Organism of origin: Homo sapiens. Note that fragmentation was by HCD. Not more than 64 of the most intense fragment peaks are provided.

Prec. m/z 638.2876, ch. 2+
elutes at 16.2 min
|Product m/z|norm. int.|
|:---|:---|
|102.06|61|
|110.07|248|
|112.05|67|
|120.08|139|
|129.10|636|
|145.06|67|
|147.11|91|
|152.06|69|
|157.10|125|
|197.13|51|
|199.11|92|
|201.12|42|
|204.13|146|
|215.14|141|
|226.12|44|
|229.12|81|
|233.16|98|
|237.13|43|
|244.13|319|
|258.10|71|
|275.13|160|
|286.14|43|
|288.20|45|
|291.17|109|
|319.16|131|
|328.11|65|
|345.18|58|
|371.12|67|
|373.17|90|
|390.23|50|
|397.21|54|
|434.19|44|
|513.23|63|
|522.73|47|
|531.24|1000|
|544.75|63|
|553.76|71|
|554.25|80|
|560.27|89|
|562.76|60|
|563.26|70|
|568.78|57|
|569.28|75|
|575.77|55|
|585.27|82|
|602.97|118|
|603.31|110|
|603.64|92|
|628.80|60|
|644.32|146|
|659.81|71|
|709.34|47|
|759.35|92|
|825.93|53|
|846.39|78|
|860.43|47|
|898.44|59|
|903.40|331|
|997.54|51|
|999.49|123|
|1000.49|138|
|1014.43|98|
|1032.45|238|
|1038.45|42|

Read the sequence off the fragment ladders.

The precursor is at m/z 638.2876, its charge is 2+, and its neutral mass is 1274.561 Da.

The y ladder begins at 19.018 (water plus a proton) and is read from the C-terminus:
y1 147.11: +128.09 = K
y2 204.13: +57.02 = G
y3 319.16: +115.03 = D
y4 434.19: +115.03 = D
y5 531.24: +97.05 = P
y6 644.32: +113.08 = L/I
y7 759.35: +115.03 = D
y8 846.39: +87.04 = S
y9 903.40: +57.01 = G
y10 1032.45: +129.05 = E
Final y -> MH+: 243.12 = a gap that may be D + K, or G + W, or R + S (this step gives no order)

For the b series, read from the N-terminus and start from a proton (1.007):
b2 145.06: +144.05 = a gap that may be G + S (this step gives no order)
b3 244.13: +99.07 = V
b4 373.17: +129.04 = E

From these steps alone: {144.05}VEGSDLPDDGK. L = Leu or Ile.

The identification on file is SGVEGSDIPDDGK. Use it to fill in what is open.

SG accounts for the 144.05 gap (calc. 144.053).
Whole peptide: calculated 1274.563 Da, measured 1274.561.

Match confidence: very high, 99%
Marked peaks: imm(E) (102.06); y1-H2O+ (129.10); b2+ (145.06); y1+ (147.11); int. GV (157.10); int. VE-CO (201.12); y2+ (204.13); b3-H2O+ (226.12); int. VE (229.12); b3+ (244.13); int. GVE (286.14); y3+ (319.16); int. PDD (328.11); a4+ (345.18); b4+ (373.17); y4+ (434.19); y5-H2O+ (513.23); y5+ (531.24); y6+ (644.32); y7+ (759.35); y8+ (846.39); y9+ (903.40); y10-H2O+ (1014.43); y10+ (1032.45)